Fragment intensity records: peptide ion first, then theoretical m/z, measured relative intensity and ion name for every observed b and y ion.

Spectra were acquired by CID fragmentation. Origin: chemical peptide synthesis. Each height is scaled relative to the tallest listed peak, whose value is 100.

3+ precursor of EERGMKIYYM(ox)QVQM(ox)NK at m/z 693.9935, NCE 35
910.412|100 y7 / 910.412|100 b14 2+ / 731.350|88 b6 / 763.377|88 y6 / 635.318|80 y5 / 836.895|71 b13 2+ / 844.435|68 b7 / 536.250|63 y4 / 618.773|62 y9 2+ / 772.865|55 b12 2+
1073.475|52 y8 / 603.255|50 b5 / 585.784|49 b9 2+ / 537.241|47 y8 2+ / 911.444|46 y14 2+ / 408.191|45 y3 / 422.721|42 b7 2+ / 1007.498|42 b8 / 504.253|36 b8 2+ / 723.331|33 b11 2+
455.710|30 y7 2+ / 415.194|25 b3 / 659.302|25 b10 2+ / 472.215|21 b4 / 1170.561|17 b9 / 261.156|17 y2 / 1236.539|16 y9 / 833.393|10 y13 2+ / 739.363|7 y11 2+ / 259.092|6 b2
1317.597|3 b10 / 382.192|3 y6 2+ / 1349.623|3 y10 / 318.163|2 y5 2+ / 1544.724|2 b12 / 208.100|2 b3 2+ / 302.131|2 b5 2+ / 1445.655|1 b11 / 236.611|1 b4 2+ / 1672.782|1 b13

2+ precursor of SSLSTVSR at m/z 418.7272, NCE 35
549.299|100 y5 / 662.336|70 b7 / 662.383|70 y6 / 462.267|37 y4 / 331.695|27 y6 2+ / 175.071|27 b2 / 175.119|27 y1 / 361.219|24 y3 / 375.187|24 b4 / 375.211|24 y7 2+
262.151|17 y2 / 288.155|16 b3 / 575.304|6 b6 / 476.235|5 b5 / 749.415|2 y7

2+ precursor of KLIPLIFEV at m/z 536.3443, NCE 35
717.418|100 y6 / 355.270|83 b3 / 678.491|31 b6 / 394.197|27 y3 / 477.805|26 b8 2+ / 825.560|16 b7 / 954.602|11 b8 / 507.281|8 y4 / 565.407|7 b5 / 247.129|4 y2
830.502|3 y7 / 413.283|2 b7 2+ / 242.186|2 b2 / 452.323|1 b4 / 620.365|1 y5 / 943.586|1 y8 / 283.207|1 b5 2+ / 226.665|1 b4 2+

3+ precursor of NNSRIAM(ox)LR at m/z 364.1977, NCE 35
431.750|100 y7 2+ / 488.771|50 y8 2+ / 229.093|22 b2 / 435.238|15 y3 / 388.234|14 y6 2+ / 506.276|8 y4 / 288.203|7 y2 / 253.641|5 y4 2+ / 328.677|4 b6 2+ / 472.226|3 b4
293.159|2 b5 2+ / 175.119|2 y1 / 236.617|2 b4 2+ / 218.123|2 y3 2+ / 316.125|2 b3 / 310.183|1 y5 2+ / 402.195|1 b7 2+ / 619.360|1 y5 / 585.310|1 b5 / 656.347|1 b6
144.605|1 y2 2+ / 803.383|1 b7

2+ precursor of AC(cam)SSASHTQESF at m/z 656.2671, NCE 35
573.728|100 b11 2+ / 1059.416|55 b10 / 1080.459|38 y10 / 930.373|34 b9 / 530.212|22 b10 2+ / 253.118|17 y2 / 835.358|15 y7 / 993.427|10 y9 / 232.075|9 b2 / 906.395|8 y8
611.267|7 y5 / 510.219|7 y4 / 701.267|7 b7 / 802.315|7 b8 / 620.749|7 y11 2+ / 1146.448|7 b11 / 748.326|6 y6 / 382.161|5 y3 / 477.176|5 b5 / 465.690|3 b9 2+
564.208|3 b6 / 319.107|2 b3 / 540.733|2 y10 2+ / 406.139|1 b4 / 401.661|1 b8 2+ / 453.701|1 y8 2+ / 351.137|1 b7 2+ / 497.217|1 y9 2+

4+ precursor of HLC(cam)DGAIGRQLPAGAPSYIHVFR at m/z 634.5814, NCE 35
759.386|100 b15 2+ / 723.867|43 b14 2+ / 509.777|39 y8 2+ / 558.315|37 y4 / 611.311|32 b11 2+ / 762.392|26 y21 3+ / 671.399|25 y5 / 1018.547|22 y8 / 705.690|16 b20 3+ / 834.462|14 y6
622.309|14 b18 3+ / 421.256|13 y3 / 545.296|12 y9 2+ / 989.502|12 b19 2+ / 695.356|12 b13 2+ / 851.428|11 b17 2+ / 932.960|11 b18 2+ / 279.661|11 y4 2+ / 526.208|10 b4 / 921.494|10 y7
800.086|8 y22 3+ / 251.150|8 b2 / 590.325|8 y16 3+ / 657.851|8 y12 2+ / 670.706|8 y19 3+ / 571.318|7 y15 3+ / 554.769|7 b10 2+ / 567.955|7 b17 3+ / 322.187|6 y2 / 506.593|6 b15 3+
461.251|6 y7 2+ / 714.393|5 y13 2+ / 884.984|5 y16 2+ / 767.350|5 b7 / 538.944|4 b16 3+ / 417.735|4 y6 2+ / 654.266|4 b6 / 941.526|4 y17 2+ / 778.423|4 y14 2+ / 709.048|4 y20 3+
336.203|4 y5 2+ / 490.740|3 b9 2+ / 407.877|3 b11 3+ / 476.598|3 y13 3+ / 659.838|3 b12 2+ / 660.004|3 b19 3+ / 482.914|3 b14 3+ / 463.907|3 b13 3+ / 856.473|3 y15 2+ / 1221.616|2 b11
519.284|2 y14 3+ / 1107.565|2 b21 2+ / 438.903|2 y12 3+ / 384.179|2 b7 2+ / 1314.695|2 y12 / 406.552|2 y11 3+ / 382.873|2 y10 3+ / 370.182|1 b10 3+ / 738.713|1 b21 3+ / 327.496|1 b9 3+
327.637|1 b6 2+ / 340.187|1 y8 3+ / 824.372|1 b8 / 211.132|1 y3 2+ / 1089.584|1 y9 / 1146.605|1 y10 / 1058.031|1 b20 2+ / 651.699|1 y18 3+ / 980.473|1 b9 / 1063.069|1 y20 2+
307.836|1 y7 3+ / 1217.643|1 y11 / 1108.532|1 b10 / 411.181|1 b3 / 186.776|1 y4 3+ / 1517.764|1 b15 / 224.471|1 y5 3+ / 206.094|1 b3 2+ / 292.118|1 b5 2+

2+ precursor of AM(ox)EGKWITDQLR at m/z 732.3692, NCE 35
931.500|100 y7 / 745.420|42 y6 / 632.336|42 y5 / 416.262|42 y3 / 1048.477|29 b9 / 1116.616|17 y9 / 623.333|15 y10 2+ / 832.402|15 b7 / 558.812|14 y9 2+ / 531.289|13 y4
719.318|13 b6 / 1245.659|12 y10 / 533.239|8 b5 / 1059.595|8 y8 / 348.122|7 b3 / 696.851|6 y11 2+ / 405.144|6 b4 / 933.450|5 b8 / 1289.620|4 b11 / 288.203|3 y2
1176.535|2 b10 / 219.080|2 b2 / 530.301|2 y8 2+ / 645.313|1 b11 2+ / 588.771|1 b10 2+ / 466.253|1 y7 2+ / 467.229|1 b8 2+ / 360.163|1 b6 2+

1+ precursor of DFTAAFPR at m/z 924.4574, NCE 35
809.430|100 y7 / 506.225|14 b5 / 490.277|7 y4 / 653.293|6 b6 / 419.240|5 y3 / 561.314|5 y5 / 662.362|5 y6 / 272.172|5 y2 / 364.150|3 b3 / 435.187|3 b4
750.346|2 b7 / 263.103|1 b2

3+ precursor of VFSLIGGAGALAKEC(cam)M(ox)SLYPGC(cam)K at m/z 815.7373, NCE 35
943.434|100 y18 2+ / 1100.034|50 y21 2+ / 992.997|34 b19 2+ / 914.923|28 y17 2+ / 850.894|26 y15 2+ / 461.218|25 y4 / 730.323|20 y12 2+ / 999.976|20 y19 2+ / 786.865|18 y13 2+ / 624.281|13 y5
694.804|12 y11 2+ / 911.466|11 b18 2+ / 1056.518|10 y20 2+ / 745.424|9 b8 / 802.446|9 b9 / 886.412|8 y16 2+ / 560.344|7 b5 / 737.365|6 y6 / 737.890|6 b15 2+ / 1041.524|6 b20 2+
1057.604|5 b12 / 617.366|5 b6 / 986.567|5 b11 / 873.483|5 b10 / 447.260|4 b4 / 674.387|4 b7 / 971.432|4 y8 / 566.235|4 y9 2+ / 824.397|4 y7 / 854.923|3 b17 2+
593.353|3 b13 2+ / 1131.463|3 y9 / 1173.568|3 y22 2+ / 630.757|3 y10 2+ / 657.874|2 b14 2+ / 1150.050|2 b22 2+ / 334.176|2 b3 / 486.220|2 y8 2+ / 1314.742|2 b14 / 364.165|2 y3
1260.506|1 y10 / 247.144|1 b2 / 1185.699|1 b13 / 369.186|1 y6 2+ / 822.383|1 y14 2+ / 307.143|1 y2 / 1474.772|1 b15 / 1388.601|1 y11 / 1771.818|1 y16 / 1984.987|1 b19
1459.638|1 y12 / 1821.924|1 b18

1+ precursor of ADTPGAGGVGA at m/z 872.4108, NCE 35
585.299|100 y8 / 726.342|82 b9 / 686.347|24 y9 / 783.363|23 b10 / 627.273|6 b8 / 570.252|4 b7 / 513.230|4 b6 / 431.225|1 y6 / 488.246|1 y7 / 801.374|1 y10
360.188|1 y5 / 385.172|1 b4 / 442.193|1 b5 / 303.166|1 y4